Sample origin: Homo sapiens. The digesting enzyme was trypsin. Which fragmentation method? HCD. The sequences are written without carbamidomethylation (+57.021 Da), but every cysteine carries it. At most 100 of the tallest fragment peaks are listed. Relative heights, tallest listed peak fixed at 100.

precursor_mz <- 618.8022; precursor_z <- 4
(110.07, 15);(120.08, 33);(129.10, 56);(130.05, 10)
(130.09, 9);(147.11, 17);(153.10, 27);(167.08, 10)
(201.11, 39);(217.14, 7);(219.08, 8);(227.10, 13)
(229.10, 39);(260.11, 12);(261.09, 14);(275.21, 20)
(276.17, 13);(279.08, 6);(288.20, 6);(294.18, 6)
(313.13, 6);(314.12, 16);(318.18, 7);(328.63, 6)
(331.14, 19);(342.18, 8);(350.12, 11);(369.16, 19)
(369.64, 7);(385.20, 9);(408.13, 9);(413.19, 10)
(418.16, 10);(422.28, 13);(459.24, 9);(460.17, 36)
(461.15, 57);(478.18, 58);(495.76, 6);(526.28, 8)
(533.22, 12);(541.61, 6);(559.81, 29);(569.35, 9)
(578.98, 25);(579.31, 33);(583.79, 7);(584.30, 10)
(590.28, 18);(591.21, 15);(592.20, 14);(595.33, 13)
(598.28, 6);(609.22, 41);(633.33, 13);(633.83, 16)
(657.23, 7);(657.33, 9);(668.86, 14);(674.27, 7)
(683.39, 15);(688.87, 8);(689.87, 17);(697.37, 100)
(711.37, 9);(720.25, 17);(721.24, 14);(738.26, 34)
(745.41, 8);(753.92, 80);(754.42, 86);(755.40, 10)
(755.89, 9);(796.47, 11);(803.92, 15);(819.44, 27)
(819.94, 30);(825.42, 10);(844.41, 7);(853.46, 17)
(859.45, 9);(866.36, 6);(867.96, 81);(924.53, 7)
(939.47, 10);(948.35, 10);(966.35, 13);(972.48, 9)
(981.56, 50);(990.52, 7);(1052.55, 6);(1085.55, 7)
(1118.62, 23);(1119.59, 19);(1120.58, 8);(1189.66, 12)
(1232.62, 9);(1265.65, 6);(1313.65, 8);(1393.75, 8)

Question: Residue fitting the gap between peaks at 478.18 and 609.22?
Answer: The two peaks differ by 131.04; this matches methionine (M), residue mass 131.04.

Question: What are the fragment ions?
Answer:
y1	147.11
y2	275.21
y3	422.28
y4	569.35
y5	683.39
y6	796.47
y7	924.53
y8	981.56
y9	1118.62
y9++	559.81
y10	1189.66
y10++	595.33
y11++	668.86
y12	1393.75
y12++	697.37
y13++	753.92
y14++	819.44
y15++	867.96
y15+++	578.98
b2	260.11
b3	331.14
b4	478.18
b5	609.22
b6	738.26
b8	966.35
y1-H2O	129.10
y1-NH3	130.09
y15-NH3++	859.45
b3-H2O	313.13
b3-NH3	314.12
b4-H2O	460.17
b4-NH3	461.15
b5-H2O	591.21
b5-NH3	592.20
b6-CH4SO	674.27
b6-H2O	720.25
b6-NH3	721.24
b8-H2O	948.35
PM-CO internal	201.11
AM[+15.9949] internal	219.08
EP internal	227.10
PM internal	229.10
ME internal	261.09
FK internal	276.17
M[+15.9949]M internal	279.08
IGF internal	318.18
PMI internal	342.18
MAM[+15.9949] internal	350.12
M[+15.9949]ME internal	408.13
GFAH internal	413.19
immonium H	110.07
immonium F	120.08
y15+++ M+1	579.31
y13++ M+1	754.42
y14++ M+1	819.94

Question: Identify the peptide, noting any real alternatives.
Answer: {"QMAM[+15.9949]MEPMIGFAHGQINFFKK": 0.99}

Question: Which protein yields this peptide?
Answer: DCC-interacting protein 13-beta (APPL2, Q8NEU8), residues 193 to 213.

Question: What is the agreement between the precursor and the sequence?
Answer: Error in ppm: +7.1 (calculated m/z 618.7978).